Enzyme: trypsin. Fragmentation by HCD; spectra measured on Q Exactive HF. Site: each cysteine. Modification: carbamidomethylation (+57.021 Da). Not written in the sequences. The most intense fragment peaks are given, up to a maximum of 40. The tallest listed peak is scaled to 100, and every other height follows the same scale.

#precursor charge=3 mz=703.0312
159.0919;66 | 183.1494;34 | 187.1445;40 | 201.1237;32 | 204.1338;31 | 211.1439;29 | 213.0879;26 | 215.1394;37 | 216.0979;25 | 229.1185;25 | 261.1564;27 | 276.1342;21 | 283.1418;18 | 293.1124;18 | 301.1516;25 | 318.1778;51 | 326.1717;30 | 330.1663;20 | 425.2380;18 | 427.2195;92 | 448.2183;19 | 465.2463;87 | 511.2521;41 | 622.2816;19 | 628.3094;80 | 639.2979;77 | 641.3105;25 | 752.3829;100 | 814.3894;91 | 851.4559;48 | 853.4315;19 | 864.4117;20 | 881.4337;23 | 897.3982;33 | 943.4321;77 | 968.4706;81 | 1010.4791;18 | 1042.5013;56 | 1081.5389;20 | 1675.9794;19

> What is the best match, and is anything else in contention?
LTPITDPDLVVEWYFNGK (99%)

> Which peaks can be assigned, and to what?
imm W 159.0919, int. PI-CO 183.1494, a2 187.1445, int. DL-CO 201.1237, y2 204.1338, int. PI 211.1439, int. DP 213.0879, b2 215.1394, int. DL 229.1185, y3-NH3 301.1516, y3 318.1778, int. PDL 326.1717, int. ITD 330.1663, int. PDLV 425.2380, int. PITD 427.2195, y4-NH3 448.2183, y4 465.2463, y5 628.3094, int. PITDPD 639.2979, y6 814.3894, b8 853.4315, y7 943.4321, y8 1042.5013